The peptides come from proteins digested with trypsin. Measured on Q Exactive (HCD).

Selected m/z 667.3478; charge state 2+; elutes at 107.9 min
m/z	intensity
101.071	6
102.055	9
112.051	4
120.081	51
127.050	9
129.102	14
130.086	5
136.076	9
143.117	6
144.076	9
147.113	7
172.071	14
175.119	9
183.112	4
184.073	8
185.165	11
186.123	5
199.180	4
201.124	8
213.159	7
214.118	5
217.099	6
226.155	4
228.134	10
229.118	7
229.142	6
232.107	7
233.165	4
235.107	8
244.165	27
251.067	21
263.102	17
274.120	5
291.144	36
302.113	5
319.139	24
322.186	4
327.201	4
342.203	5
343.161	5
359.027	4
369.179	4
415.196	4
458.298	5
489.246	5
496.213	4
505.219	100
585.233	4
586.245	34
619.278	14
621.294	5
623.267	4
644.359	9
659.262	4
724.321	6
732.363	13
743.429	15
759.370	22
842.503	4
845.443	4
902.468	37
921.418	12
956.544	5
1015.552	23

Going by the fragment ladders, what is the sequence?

The precursor ion (m/z 667.3478, charge 2+) has a neutral mass of 1332.681 Da.

The y ions, taken from the C-terminus, build up from water plus a proton (19.018):
y1 175.119: +156.101 = R
y? 619.278: +444.159 = a stretch that the mass alone does not identify
y? 732.363: +113.085 = L/I
y? 845.443: +113.080 = L/I
y? 902.468: +57.025 = G
y? 1015.552: +113.084 = L/I
Whole peptide (MH+) minus the last y ion: 318.14 = a stretch that the mass alone does not identify

Here is the b series, read from the N-terminus and starting from a proton (1.007):
b1 172.071: +171.064 = N with the terminal +57.02
b2 319.139: +147.068 = F
b4 489.246: +170.107 = possibly A + V, or G + L/I (order not shown)

These steps get as far as [Carbamidomethyl]-NFLGLL<444.159>R, leaving the gaps open. Mass does not tell L from I, so L stands for either.

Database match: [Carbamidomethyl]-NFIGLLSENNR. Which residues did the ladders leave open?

444.159 = SENN (calculated 444.160)
The peptide's calculated mass is 1332.679 Da.

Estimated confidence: strong
Assigned peaks: 120.081 = F immonium; 902.468 = y8; 291.144 = a2; 319.139 = b2; 1015.552 = y9; 172.071 = b1; 619.278 = y5; 732.363 = y6; 175.119 = y1; 102.055 = E immonium; 144.076 = a1; 302.113 = b2-NH3; 489.246 = b4; 845.443 = y7; 415.196 = b3-NH3